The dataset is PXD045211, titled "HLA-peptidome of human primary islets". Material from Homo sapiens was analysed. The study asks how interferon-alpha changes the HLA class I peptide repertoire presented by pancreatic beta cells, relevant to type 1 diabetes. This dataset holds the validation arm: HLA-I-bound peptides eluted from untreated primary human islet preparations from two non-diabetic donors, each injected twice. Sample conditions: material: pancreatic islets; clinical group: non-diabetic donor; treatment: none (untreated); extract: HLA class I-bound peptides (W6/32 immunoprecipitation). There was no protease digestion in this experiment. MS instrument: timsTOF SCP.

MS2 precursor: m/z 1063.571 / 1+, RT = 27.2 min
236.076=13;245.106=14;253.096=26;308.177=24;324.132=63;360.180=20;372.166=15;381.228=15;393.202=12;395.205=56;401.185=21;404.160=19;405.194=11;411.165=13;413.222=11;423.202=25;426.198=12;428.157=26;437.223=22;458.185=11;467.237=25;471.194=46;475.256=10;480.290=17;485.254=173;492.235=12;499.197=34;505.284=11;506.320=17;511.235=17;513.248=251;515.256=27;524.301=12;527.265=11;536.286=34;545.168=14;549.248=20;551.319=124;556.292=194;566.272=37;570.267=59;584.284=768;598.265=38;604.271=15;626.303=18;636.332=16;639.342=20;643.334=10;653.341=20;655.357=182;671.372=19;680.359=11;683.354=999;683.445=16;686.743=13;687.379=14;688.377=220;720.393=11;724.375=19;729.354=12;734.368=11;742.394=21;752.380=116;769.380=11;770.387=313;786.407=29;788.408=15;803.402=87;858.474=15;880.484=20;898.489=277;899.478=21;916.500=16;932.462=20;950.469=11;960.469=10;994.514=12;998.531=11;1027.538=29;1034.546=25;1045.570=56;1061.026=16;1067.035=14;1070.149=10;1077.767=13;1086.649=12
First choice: LFDHAVSKF
Chance of being right: 99%
Monoisotopic mass: 1062.5498 Da; Bond coverage: 8 of 8; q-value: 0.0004; Protein: Long-chain-fatty-acid--CoA ligase 4 (ACSL4, O60488); Protein positions: 82-90; Measured neutral mass: 1062.564 Da; Order not shown by the fragments: none
Fragment ions: [(381.228, "y3"), (480.290, "y4"), (551.319, "y5"), (688.377, "y6"), (803.402, "y7"), (950.469, "y8"), (513.248, "b4"), (584.284, "b5"), (683.354, "b6"), (770.387, "b7"), (898.489, "b8"), (671.372, "y6-NH3"), (786.407, "y7-NH3"), (932.462, "y8-H2O"), (566.272, "b5-H2O"), (752.380, "b7-H2O"), (880.484, "b8-H2O"), (485.254, "a4"), (556.292, "a5"), (655.357, "a6"), (742.394, "a7"), (1045.570, "parent-H2O"), (253.096, "DH internal"), (308.177, "HAV internal"), (324.132, "DHA internal"), (395.205, "HAVS internal"), (423.202, "DHAV internal"), (471.194, "FDHA internal"), (899.478, "b8 13C")]